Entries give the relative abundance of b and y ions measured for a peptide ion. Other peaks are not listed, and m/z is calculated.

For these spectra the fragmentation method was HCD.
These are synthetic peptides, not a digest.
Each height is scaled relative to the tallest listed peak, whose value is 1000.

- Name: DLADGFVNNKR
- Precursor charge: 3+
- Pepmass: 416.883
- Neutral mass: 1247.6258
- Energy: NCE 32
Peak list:
531.300(1000) = y4
630.368(990) = y5
417.733(552) = y7++
417.257(410) = y3
175.119(385) = y1
475.246(303) = y8++
229.118(284) = b2
834.458(283) = y7
510.765(245) = y9++
315.688(208) = y5++
389.222(155) = y6++
777.437(116) = y6
303.214(83) = y2
949.485(57) = y8
266.154(41) = y4++
300.155(17) = b3

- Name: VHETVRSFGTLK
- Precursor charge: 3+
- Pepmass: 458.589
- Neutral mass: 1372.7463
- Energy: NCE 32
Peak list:
569.317(1000) = y10++
147.113(644) = y1
237.135(523) = b2
637.846(459) = y11++
557.786(224) = b10++
504.795(200) = y9++
366.177(103) = b3
507.262(100) = b9++
260.197(90) = y2
467.225(51) = b4
1114.564(48) = b10
1008.584(33) = y9
478.751(32) = b8++

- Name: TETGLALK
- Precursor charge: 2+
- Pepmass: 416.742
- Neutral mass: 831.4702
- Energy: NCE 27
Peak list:
602.387(1000) = y6
231.098(464) = b2
501.340(167) = y5
331.234(113) = y3
260.197(111) = y2
731.430(109) = y7
147.113(94) = y1
444.318(33) = y4
332.145(21) = b3
301.697(13) = y6++
573.288(5) = b6
389.167(4) = b4
502.251(3) = b5
251.173(2) = y5++
686.372(2) = b7
222.663(1) = y4++

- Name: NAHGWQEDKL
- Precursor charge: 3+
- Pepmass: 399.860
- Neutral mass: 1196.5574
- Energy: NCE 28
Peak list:
375.224(1000) = y3
260.197(1000) = y2
504.266(934) = y4
380.168(452) = b4
132.102(411) = y1
566.247(400) = b5
323.146(334) = b3
283.627(213) = b5++
875.426(140) = y7
506.746(125) = y8++
542.265(113) = y9++
632.325(111) = y5
694.306(87) = b6
186.087(62) = b2
938.375(19) = b8
347.656(17) = b6++
316.666(16) = y5++

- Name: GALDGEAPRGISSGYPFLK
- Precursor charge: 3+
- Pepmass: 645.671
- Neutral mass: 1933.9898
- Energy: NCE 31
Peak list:
847.431(1000) = y16++
789.917(751) = y15++
696.885(271) = y13++
504.318(265) = y4
903.973(181) = y17++
260.197(155) = y2
661.367(133) = y12++
147.113(113) = y1
129.066(99) = b2
242.150(90) = b3
761.407(84) = y14++
898.467(53) = y8
894.949(48) = b18++
357.177(48) = b4
724.403(20) = y6
407.265(20) = y3
811.435(12) = y7
667.381(10) = y5
1037.537(8) = b11

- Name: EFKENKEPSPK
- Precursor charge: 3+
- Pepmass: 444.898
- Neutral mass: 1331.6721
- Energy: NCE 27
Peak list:
428.250(1000) = y4
244.166(806) = y2
528.788(217) = y9++
214.629(207) = y4++
331.198(143) = y3
400.219(125) = y7++
557.293(125) = y5
147.113(121) = y1
593.791(116) = b10++
602.322(87) = y10++
453.222(70) = b7++
464.740(53) = y8++
545.264(42) = b9++
648.299(42) = b5
388.701(42) = b6++
776.394(34) = b6
343.198(33) = y6++
534.256(33) = b4
277.118(20) = b2
928.473(17) = y8
685.388(14) = y6
905.436(13) = b7
405.213(13) = b3

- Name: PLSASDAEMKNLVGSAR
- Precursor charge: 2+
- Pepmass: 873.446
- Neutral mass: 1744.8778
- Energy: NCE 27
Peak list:
768.378(1000) = y15++
1175.620(404) = y11
716.405(372) = y7
975.540(319) = y9
211.144(193) = b2
1104.583(173) = y10
824.920(167) = y16++
724.862(167) = y14++
1290.647(150) = y12
571.272(150) = b6
1377.679(144) = y13
175.119(104) = y1

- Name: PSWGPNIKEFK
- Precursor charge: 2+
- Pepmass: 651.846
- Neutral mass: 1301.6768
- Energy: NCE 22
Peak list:
559.803(1000) = y9++
932.520(702) = y8
294.181(614) = y2
603.319(569) = y10++
1009.510(469) = b9
147.113(427) = y1
1118.599(398) = y9
875.499(311) = y7
185.092(309) = b2
1156.579(187) = b10
371.171(139) = b3
505.259(132) = b9++

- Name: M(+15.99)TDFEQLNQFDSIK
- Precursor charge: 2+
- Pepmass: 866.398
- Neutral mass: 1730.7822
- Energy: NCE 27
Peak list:
851.426(1000) = y7
249.090(803) = b2
964.510(685) = y8
1092.568(598) = y9
1221.611(550) = y10
364.117(547) = b3
609.324(399) = y5
1483.706(336) = y12
462.256(330) = y4
1368.679(329) = y11
347.229(305) = y3
640.228(303) = b5
511.186(287) = b4
737.383(270) = y6
147.113(246) = y1
768.287(182) = b6
881.371(166) = b7
260.197(106) = y2
1584.754(63) = y13
1123.472(53) = b9
995.414(46) = b8
1270.541(25) = b10
1385.568(22) = b11
684.843(21) = y11++
611.309(16) = y10++
742.357(15) = y12++
792.881(13) = y13++
546.788(12) = y9++
1472.600(12) = b12

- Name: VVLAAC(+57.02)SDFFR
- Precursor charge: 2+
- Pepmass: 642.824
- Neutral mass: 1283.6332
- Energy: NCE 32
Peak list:
199.144(1000) = b2
973.420(989) = y8
902.383(926) = y7
1086.504(863) = y9
831.345(542) = y6
671.315(298) = y5
312.228(285) = b3
469.256(264) = y3
175.119(108) = y1
584.283(78) = y4
383.265(78) = b4
416.176(71) = y6++
322.187(48) = y2
1185.572(45) = y10
451.695(43) = y7++
543.755(29) = y9++
454.302(20) = b5
487.213(16) = y8++

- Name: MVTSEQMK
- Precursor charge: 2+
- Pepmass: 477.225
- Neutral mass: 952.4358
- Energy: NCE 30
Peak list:
723.334(1000) = y6
822.403(195) = y7
231.116(191) = b2
622.286(156) = y5
535.254(58) = y4
278.153(55) = y2
406.212(41) = y3
147.113(34) = y1
332.164(24) = b3
362.171(10) = y6++
676.297(5) = b6